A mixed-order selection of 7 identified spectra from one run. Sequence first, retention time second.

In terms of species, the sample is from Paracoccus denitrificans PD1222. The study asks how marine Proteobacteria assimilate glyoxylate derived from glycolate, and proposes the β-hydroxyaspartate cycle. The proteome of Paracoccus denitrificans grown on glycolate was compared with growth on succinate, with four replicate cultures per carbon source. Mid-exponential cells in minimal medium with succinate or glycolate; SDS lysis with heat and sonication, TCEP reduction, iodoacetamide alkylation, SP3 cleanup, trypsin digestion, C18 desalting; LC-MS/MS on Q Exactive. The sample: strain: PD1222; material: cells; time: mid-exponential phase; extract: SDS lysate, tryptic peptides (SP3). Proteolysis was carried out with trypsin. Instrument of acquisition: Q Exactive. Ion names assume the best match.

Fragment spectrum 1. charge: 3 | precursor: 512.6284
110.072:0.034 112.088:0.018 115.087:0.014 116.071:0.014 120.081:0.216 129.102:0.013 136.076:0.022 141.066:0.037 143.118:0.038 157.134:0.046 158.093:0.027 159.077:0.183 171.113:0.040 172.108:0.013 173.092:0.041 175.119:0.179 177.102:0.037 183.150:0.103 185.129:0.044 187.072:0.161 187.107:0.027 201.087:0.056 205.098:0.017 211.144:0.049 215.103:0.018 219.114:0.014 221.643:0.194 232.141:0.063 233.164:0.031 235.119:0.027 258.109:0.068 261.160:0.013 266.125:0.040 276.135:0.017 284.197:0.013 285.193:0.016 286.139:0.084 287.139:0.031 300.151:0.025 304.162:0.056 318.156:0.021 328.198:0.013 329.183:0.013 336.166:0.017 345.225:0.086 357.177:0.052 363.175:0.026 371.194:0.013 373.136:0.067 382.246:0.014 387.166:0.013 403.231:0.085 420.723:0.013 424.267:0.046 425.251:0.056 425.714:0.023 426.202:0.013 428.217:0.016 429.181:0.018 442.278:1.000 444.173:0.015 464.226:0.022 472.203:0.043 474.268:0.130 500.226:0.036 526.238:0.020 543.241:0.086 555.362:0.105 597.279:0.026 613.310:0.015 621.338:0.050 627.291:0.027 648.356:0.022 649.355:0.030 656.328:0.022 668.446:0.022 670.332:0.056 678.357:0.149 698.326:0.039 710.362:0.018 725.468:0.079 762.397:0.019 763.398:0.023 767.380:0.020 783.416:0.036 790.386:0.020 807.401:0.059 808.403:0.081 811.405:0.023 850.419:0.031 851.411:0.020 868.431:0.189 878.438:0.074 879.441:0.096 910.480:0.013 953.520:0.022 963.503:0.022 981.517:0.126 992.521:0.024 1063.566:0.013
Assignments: 110.072 imm. H, 112.088 imm. R-NH3, 136.076 imm. Y, 157.134 int AL-CO, 158.093 y1-NH3, 171.113 a2, 175.119 y1, 183.150 int IP-CO, 185.129 int AL, 211.144 int IP, 221.643 y4 2+, 232.141 y2, 235.119 int PH, 266.125 int HQ, 284.197 int LGL, 318.156 b3-H2O, 328.198 y3-NH3, 336.166 b3, 345.225 y3, 363.175 int PHQ, 424.267 y4-H2O, 425.251 y4-NH3, 425.714 b8-H2O 2+, 426.202 b8-NH3 2+, 442.278 y4, 464.226 b4, 500.226 int HQYA, 526.238 int PHQY, 555.362 y5, 597.279 int PHQYA, 627.291 b5, 668.446 y6, 670.332 a6, 698.326 b6, 710.362 int PHQYAL, 725.468 y7, 783.416 a7, 811.405 b7, 850.419 b8-H2O, 851.411 b8-NH3, 868.431 b8, 953.520 a9, 963.503 b9-H2O, 981.517 b9
Peptide call: TPHQYALGLIPIGR
Match confidence: 0.98
Probable co-eluting peptide: DAADVAIAEGFAVER (3+, m/z 511.92): 187.072 b2, 258.109 b3, 304.162 y2, 373.136 b4, 403.231 y3, 472.203 b5, 474.268 y4, 543.241 b6, 621.338 y5, 656.328 b7, 678.357 y6, 807.401 y7, 878.438 y8
Elution time: 79.9 minutes

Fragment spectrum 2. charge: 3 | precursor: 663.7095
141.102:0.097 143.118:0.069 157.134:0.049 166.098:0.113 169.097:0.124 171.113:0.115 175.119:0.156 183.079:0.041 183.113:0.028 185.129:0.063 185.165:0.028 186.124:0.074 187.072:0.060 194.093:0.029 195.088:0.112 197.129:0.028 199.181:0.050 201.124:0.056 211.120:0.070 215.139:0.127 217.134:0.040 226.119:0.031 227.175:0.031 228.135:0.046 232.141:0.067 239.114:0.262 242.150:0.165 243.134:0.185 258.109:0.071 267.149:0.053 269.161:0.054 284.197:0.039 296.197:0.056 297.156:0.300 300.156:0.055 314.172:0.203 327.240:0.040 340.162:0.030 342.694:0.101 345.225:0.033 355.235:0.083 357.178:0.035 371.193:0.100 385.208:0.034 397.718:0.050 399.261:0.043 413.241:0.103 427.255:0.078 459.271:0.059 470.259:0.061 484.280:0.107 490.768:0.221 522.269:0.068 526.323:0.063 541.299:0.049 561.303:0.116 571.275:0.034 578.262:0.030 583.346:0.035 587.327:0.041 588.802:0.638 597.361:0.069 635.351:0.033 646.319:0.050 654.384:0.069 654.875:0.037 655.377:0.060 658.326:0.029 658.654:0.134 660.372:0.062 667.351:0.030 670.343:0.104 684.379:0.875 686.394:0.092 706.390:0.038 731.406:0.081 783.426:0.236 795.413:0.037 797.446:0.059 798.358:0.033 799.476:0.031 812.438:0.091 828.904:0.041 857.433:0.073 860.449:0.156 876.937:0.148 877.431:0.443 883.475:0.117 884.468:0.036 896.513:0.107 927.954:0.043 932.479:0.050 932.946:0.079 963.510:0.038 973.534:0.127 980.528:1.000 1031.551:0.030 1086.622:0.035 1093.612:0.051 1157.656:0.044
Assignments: 175.119 y1, 215.139 a2, 228.135 int VAG, 232.141 y2, 243.134 b2, 258.109 int AGE, 284.197 int AIV, 297.156 int PAQ, 300.156 int GEI, 314.172 b3, 340.162 int PQN, 342.694 y6 2+, 345.225 y3, 357.178 int VAGE, 371.193 int AGEI, 399.261 a4, 413.241 int EAIV, 427.255 b4, 459.271 y4, 490.768 y9 2+, 522.269 int PAQPQ, 526.323 b5, 587.327 y5, 597.361 b6, 654.384 b7, 667.351 y6-NH3, 684.379 y6, 783.426 b8, 795.413 y7-NH3, 812.438 y7, 883.475 y8, 896.513 b9, 963.510 y9-NH3, 980.528 y9, 1093.612 y10
Peptide call: IEAIVAGEIIPAQPQNIGR
Match confidence: 0.99
Probable co-eluting peptide: AVALIEAVGLTDR (2+, m/z 664.38): 171.113 b2, 242.150 b3, 355.235 b4, 561.303 y5, 660.372 y6, 731.406 y7, 860.449 y8, 973.534 y9, 1086.622 y10, 1157.656 y11
Elution time: 86.8 minutes

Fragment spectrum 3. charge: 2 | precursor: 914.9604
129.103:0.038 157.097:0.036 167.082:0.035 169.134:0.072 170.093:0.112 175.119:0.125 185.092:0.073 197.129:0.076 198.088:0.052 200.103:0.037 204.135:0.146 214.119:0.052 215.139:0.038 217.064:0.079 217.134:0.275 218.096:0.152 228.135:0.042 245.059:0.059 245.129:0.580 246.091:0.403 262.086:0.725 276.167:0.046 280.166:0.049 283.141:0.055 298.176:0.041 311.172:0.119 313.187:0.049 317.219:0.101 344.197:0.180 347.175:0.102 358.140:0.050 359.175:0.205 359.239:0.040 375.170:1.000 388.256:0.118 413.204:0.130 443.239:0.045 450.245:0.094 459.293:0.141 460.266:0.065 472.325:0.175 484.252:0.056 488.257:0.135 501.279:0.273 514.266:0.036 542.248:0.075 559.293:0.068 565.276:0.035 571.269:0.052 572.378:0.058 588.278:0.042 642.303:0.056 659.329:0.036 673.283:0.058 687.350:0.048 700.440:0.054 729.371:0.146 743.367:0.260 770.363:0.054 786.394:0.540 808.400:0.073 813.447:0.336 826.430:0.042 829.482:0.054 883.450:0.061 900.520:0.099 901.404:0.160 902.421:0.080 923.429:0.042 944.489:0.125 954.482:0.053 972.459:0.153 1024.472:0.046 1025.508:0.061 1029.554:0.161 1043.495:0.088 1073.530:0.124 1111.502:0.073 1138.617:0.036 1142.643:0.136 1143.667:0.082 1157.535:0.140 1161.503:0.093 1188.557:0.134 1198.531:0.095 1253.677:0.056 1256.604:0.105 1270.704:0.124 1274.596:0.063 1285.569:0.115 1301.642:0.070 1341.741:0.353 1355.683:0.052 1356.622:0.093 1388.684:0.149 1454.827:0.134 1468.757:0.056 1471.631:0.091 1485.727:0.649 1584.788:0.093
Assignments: 175.119 y1, 217.134 a2, 245.129 b2, 280.166 int PSL-H2O, 298.176 int PSL, 344.197 b3, 359.239 y3, 413.204 int PSLD, 472.325 y4, 542.248 int PSLDE, 673.283 int PSLDEM, 743.367 y13 2+, 813.447 y7, 944.489 y8, 1073.530 y9, 1188.557 y10, 1301.642 y11, 1388.684 y12, 1485.727 y13, 1584.788 y14
Peptide call: FPVPSLDEMPEDIALR
Match confidence: 0.99
Probable co-eluting peptide: M(+15.99)NLIAQLEAEQIAALGK (2+, m/z 915.00): 204.135 y2, 262.086 b2, 317.219 y3, 375.170 b3, 388.256 y4, 459.293 y5, 488.257 b4, 559.293 b5, 572.378 y6, 687.350 b6, 700.440 y7, 829.482 y8, 900.520 y9, 1029.554 y10, 1142.643 y11, 1270.704 y12, 1341.741 y13, 1454.827 y14
Elution time: 110.1 minutes

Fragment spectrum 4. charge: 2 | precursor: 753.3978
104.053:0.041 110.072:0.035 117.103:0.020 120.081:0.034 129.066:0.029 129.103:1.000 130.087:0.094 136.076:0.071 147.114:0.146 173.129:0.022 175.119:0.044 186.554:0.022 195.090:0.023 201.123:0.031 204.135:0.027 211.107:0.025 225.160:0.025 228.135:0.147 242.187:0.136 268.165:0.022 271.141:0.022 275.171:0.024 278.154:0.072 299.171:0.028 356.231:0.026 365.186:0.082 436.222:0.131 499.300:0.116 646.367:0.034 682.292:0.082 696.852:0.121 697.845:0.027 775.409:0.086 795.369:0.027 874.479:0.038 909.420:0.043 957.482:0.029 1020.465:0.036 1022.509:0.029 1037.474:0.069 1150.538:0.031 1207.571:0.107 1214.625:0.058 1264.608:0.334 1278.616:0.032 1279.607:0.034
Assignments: 104.053 imm. M, 129.103 y1-H2O, 130.087 y1-NH3, 147.114 y1, 225.160 b2-NH3, 228.135 int NL, 242.187 b2, 278.154 y2, 299.171 int GIQ, 356.231 b4, 365.186 y3, 436.222 y4, 682.292 y6, 696.852 y13 2+, 795.369 y7, 909.420 y8, 1020.465 y9-NH3, 1037.474 y9, 1207.571 y11, 1264.608 y12
Peptide call: IKGGIQNLMDASMK
Match confidence: 0.99
Elution time: 59.7 minutes

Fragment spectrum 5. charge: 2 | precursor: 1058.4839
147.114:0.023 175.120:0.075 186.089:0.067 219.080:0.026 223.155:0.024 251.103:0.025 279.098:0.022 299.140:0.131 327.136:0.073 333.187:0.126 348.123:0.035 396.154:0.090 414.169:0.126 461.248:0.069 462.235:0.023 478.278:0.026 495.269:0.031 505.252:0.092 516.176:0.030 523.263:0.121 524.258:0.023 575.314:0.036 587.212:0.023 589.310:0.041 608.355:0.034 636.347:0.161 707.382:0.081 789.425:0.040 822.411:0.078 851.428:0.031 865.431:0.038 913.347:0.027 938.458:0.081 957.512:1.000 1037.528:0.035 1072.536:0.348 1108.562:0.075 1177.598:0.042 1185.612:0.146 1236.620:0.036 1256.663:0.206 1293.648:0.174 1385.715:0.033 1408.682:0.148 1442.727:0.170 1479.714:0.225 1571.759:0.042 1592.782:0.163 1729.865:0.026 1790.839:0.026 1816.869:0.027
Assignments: 175.120 y1, 186.089 int QG, 219.080 int SM, 251.103 int YS, 299.140 a2, 327.136 b2, 333.187 y3, 348.123 int SME, 396.154 b3-H2O, 414.169 b3, 461.248 y4, 589.310 y5, 789.425 y7, 913.347 b8-H2O, 957.512 y9, 1072.536 y10, 1185.612 y11, 1256.663 y12, 1385.715 y13, 1442.727 y14, 1571.759 y15
Peptide call: YYSMEGEALDPASLQQGTR
Match confidence: 0.99
Elution time: 69.6 minutes

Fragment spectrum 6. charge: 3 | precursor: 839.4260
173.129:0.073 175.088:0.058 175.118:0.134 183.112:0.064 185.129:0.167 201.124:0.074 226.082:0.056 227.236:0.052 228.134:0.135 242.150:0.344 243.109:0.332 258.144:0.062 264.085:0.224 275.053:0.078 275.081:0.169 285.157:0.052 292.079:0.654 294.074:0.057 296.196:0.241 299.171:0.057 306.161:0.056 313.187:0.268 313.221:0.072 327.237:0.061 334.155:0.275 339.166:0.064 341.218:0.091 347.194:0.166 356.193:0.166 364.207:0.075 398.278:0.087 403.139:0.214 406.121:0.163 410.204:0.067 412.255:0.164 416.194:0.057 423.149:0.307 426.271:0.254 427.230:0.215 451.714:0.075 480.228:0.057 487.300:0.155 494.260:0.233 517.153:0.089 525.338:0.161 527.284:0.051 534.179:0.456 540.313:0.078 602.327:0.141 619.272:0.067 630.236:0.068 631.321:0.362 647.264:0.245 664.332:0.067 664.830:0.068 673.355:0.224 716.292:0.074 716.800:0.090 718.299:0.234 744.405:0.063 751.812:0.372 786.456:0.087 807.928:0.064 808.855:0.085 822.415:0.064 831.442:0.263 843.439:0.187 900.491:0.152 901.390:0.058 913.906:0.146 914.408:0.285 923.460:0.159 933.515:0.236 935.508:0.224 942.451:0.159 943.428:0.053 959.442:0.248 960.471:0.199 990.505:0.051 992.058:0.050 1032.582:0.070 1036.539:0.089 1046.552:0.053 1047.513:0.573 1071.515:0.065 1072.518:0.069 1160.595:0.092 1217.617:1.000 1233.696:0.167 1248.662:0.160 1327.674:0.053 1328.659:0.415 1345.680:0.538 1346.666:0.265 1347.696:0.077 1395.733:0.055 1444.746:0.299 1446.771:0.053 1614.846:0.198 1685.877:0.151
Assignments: 173.129 int LS-CO, 183.112 int LS-H2O, 185.129 int IA, 201.124 int LS, 228.134 int VQ, 242.150 int QI, 243.109 int NQ, 258.144 y2-H2O, 264.085 a2, 275.081 int C(+57.02)N, 285.157 int VQG, 292.079 b2, 299.171 int QGL, 313.187 int QIA, 341.218 int LVQ, 347.194 y3, 356.193 int NQI, 403.139 int C(+57.02)NQ, 406.121 b3, 426.271 int QIAI, 427.230 int NQIA, 494.260 y4, 517.153 b4-NH3, 534.179 b4, 619.272 a5, 630.236 b5-NH3, 631.321 y5, 647.264 b5, 664.332 y12-H2O 2+, 664.830 y12-NH3 2+, 718.299 b6, 744.405 y6, 807.928 y15 2+, 831.442 y7, 843.439 y16 2+, 935.508 y18 2+, 959.442 b9, 960.471 y8, 992.058 y19 2+, 1047.513 y9, 1072.518 b10, 1160.595 y10, 1217.617 y11, 1327.674 y12-H2O, 1328.659 y12-NH3, 1345.680 y12, 1444.746 y13, 1614.846 y15, 1685.877 y16
Peptide call: MC(+57.02)NQIAIAGLVQGLSESLHFAEK
Match confidence: 0.99
Probable co-eluting peptide: THDNPQGHAEASADALAASLFSEVFIADQLAR (4+, m/z 838.91): 175.118 y1, 487.300 y4, 602.327 y5, 933.515 y8, 1032.582 y9, 1248.662 y11, 1395.733 y12
Elution time: 137.3 minutes

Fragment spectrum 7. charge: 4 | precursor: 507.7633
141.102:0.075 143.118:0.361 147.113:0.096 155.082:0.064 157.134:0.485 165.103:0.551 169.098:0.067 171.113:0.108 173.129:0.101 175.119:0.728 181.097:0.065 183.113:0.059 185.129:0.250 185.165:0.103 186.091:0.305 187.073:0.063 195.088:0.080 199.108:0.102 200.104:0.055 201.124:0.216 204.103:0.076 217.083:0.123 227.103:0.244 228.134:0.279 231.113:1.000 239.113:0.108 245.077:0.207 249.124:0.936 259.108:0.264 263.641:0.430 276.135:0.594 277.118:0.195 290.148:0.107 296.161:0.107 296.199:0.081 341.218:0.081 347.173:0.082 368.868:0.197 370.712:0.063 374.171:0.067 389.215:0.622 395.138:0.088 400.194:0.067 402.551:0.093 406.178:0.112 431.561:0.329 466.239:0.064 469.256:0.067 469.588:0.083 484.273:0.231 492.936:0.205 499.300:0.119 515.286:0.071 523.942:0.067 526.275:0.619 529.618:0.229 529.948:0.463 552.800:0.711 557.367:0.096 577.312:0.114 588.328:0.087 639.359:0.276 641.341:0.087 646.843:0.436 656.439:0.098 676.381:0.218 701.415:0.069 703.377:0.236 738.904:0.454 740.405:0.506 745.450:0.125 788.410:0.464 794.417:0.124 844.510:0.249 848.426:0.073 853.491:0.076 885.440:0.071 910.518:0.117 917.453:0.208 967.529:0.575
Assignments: 143.118 int GI-CO, 157.134 int AL-CO, 171.113 int GI, 173.129 int LS-CO, 175.119 y1, 183.113 int LS-H2O, 185.129 int AL, 195.088 int HG, 200.104 int QA, 201.124 int LS, 228.134 int GGI, 239.113 int TH, 249.124 a2, 259.108 b2-H2O, 263.641 y4 2+, 276.135 int FQ, 277.118 b2, 290.148 y2, 347.173 int FQA, 368.868 y10 3+, 370.712 y6 2+, 389.215 y3, 402.551 y11 3+, 406.178 b3-H2O, 431.561 y12 3+, 469.256 y13 3+, 469.588 y13 3+ iso1, 484.273 y9 2+, 492.936 y14 3+, 526.275 y4, 552.800 y10 2+, 639.359 y5, 646.843 y12 2+, 703.377 y13 2+, 738.904 y14 2+, 740.405 y6, 794.417 y15-NH3 2+, 853.491 y7, 910.518 y8, 967.529 y9
Peptide call: EFFQALSTHGGITLHVDR
Match confidence: 0.99
Elution time: 77.1 minutes